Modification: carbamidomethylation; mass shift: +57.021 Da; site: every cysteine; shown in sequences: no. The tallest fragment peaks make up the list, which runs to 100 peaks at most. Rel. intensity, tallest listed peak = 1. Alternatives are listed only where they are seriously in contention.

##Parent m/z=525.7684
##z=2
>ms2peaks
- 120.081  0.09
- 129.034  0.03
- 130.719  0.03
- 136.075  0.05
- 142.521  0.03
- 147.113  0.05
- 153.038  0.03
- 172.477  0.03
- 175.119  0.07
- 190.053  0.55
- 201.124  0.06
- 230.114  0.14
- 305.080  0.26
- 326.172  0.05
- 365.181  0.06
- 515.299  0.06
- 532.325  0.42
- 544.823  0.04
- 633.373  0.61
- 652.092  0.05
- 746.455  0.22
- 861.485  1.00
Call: (ac)-M(ox)DITPLFR, 0.99
Formula: C47H75N11O14S
Calculated monoisotopic mass: 1049.5216 Da
Error: +0.6 ppm
Matched intensity: 83%
Bond coverage: 5 of 7
Precursor neutral mass: 1049.522 Da
Peak annotations: [(120.081, "Imm-F"), (175.119, "y1"), (190.053, "b1"), (305.080, "b2"), (515.299, "y4-NH3"), (532.325, "y4"), (633.373, "y5"), (746.455, "y6"), (861.485, "y7")]

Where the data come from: The study's record names Spodoptera frugiperda and Trichoplusia ni. The digesting enzyme was trypsin. Fragments with a clear isotope pattern were recalculated as singly charged ions.